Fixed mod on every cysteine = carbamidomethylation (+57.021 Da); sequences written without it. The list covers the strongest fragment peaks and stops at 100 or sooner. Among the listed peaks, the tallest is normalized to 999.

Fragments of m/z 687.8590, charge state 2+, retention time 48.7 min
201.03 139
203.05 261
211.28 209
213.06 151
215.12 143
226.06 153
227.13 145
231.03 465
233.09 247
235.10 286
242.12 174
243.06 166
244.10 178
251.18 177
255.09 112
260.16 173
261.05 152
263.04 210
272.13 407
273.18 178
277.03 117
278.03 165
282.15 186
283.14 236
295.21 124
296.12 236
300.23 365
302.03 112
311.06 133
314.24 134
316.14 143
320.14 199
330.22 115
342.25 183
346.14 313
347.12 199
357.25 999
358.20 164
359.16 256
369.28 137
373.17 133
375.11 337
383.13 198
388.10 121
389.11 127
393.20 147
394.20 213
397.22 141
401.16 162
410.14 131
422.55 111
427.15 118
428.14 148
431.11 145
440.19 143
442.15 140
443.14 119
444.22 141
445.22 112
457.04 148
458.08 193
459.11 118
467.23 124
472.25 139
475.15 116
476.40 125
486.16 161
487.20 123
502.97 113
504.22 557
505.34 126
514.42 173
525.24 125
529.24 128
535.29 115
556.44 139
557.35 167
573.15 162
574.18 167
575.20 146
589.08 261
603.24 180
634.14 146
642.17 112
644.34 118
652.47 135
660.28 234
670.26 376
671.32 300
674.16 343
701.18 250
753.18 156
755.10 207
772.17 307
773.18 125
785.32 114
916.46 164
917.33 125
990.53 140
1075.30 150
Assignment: [Gln->pyro-Glu]-QSPYNQAVFPLK, probability 99%
PTMs: cyclisation to pyroglutamate on the N-terminus
Molecular formula: C65H95N15O18
Monoisotopic mass: 1373.6980 Da
Precursor error: +4.0 ppm
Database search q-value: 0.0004
Protein match: Putative teichuronic acid biosynthesis glycosyltransferase TuaH (tuaH, O32267)
Location: 301-312
Protein's organism: Bacillus subtilis
Neutral mass: 1373.703 Da
Residues whose order the peaks leave open: Q1-P3, L11-K12
Peak annotations: y2-18 242.12; y2 260.16; b3-18 278.03; b3 296.12; y3 357.25; y3 iso1 358.20; a4 431.11; b4-17 442.15; y4 504.22; y4 iso1 505.34; b5 573.15; y5 603.24; y6 674.16; b6 701.18; b7 772.17; b7 iso1 773.18; y8 916.46

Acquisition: The sample was sourced from Bacillus subtilis subsp. subtilis NCIB 3610 = ATCC 6051 = DSM 10. Experimental condition: strain: NCIB 3610; material: pellicle biofilm cells; time: 32 h. Enzyme: trypsin. The fragmentation method was HCD. Expect fragment mass errors of up to 0.5 m/z.